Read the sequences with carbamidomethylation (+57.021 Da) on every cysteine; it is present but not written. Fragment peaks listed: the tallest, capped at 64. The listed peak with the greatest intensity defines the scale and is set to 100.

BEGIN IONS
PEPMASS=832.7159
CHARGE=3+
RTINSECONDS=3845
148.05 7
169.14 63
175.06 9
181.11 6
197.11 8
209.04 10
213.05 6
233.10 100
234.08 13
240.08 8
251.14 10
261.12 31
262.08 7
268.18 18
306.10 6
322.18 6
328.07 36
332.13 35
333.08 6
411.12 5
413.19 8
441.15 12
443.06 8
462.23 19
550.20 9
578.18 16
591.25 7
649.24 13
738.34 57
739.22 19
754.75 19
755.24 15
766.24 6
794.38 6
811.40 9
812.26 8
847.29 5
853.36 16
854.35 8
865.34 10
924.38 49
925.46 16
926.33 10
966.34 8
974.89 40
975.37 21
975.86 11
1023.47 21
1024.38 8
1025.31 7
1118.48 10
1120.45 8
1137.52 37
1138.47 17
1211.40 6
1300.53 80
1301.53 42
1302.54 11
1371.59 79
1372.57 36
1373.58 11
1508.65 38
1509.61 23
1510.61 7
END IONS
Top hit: M[Oxidation]IATDPDDIHAYNVADFESLSR 99%
Mods: oxidation on M1 | Theoretical neutral mass: 2495.1275 Da | Share of listed intensity explained: 67% | Bond coverage: 15 of 21 | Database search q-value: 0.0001 | Order taken from the database: M1-I2, T4-D5, P6-D8, S19-S21
Annotated peaks: 175.06 y1, 462.23 y4, 591.25 y5, 738.34 y6, 853.36 y7, 924.38 y8, 1023.47 y9, 1137.52 y10, 1300.53 y11, 1371.59 y12, 1508.65 y13, 754.75 y13++, 811.40 y14++, 974.89 y17++, 261.12 b2, 332.13 b3, 1120.45 y10-NH3, 233.10 a2, 847.29 a8, 1118.48 y20++ or b20++, 739.22 y6 iso1, 854.35 y7 iso1, 925.46 y8 iso1, 1024.38 y9 iso1, 1138.47 y10 iso1, 1301.53 y11 iso1, 1372.57 y12 iso1, 1509.61 y13 iso1

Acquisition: Digestion protease: trypsin. The spectra were recorded with HCD fragmentation. Fragment tolerance: 0.5 m/z.